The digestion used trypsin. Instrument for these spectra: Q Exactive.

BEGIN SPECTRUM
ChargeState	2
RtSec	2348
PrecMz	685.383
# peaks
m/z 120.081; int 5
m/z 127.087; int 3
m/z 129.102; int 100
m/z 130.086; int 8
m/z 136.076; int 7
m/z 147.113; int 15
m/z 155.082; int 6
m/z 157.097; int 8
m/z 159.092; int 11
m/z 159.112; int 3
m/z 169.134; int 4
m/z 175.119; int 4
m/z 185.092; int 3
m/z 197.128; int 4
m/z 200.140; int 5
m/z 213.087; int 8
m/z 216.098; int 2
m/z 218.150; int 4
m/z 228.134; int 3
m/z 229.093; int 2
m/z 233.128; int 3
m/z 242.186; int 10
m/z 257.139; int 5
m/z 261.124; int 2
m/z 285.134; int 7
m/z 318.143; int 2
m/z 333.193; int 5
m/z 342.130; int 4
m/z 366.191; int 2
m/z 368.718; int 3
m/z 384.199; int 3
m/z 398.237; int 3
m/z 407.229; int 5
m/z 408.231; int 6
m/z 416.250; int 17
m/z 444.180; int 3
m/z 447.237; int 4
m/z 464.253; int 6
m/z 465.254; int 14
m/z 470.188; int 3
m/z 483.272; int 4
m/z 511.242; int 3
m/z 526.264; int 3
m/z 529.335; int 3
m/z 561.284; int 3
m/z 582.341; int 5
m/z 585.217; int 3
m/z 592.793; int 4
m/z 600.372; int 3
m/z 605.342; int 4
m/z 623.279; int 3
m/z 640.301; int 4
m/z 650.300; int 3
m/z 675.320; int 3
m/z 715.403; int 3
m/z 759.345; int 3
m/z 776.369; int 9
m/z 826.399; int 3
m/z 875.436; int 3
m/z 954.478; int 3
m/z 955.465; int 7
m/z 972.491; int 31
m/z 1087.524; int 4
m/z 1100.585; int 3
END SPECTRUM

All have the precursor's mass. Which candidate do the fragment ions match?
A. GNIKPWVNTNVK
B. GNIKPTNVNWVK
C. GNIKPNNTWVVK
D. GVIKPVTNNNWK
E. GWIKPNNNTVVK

GVIKPVTNNNWK, option D. Looking at matched b and y ions, we get 1 for A, 1 for B, 1 for C, 10 for D and 2 for E.

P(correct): 99%
Annotation:
y1 147.113
y2 333.193
y3 447.237
y4 561.284
y5 675.320
y6 776.369
y7 875.436
y8 972.491
y9 1100.585
b2 157.097
y1-NH3 130.086
y6-NH3 759.345
y8-H2O 954.478
y8-NH3 955.465
a2 129.102
a3 242.186
int PV-CO 169.134
int PV 197.128
int TN 216.098
int NN 229.093
int PVTNN 526.264
int PVTNNN 640.301
imm W 159.092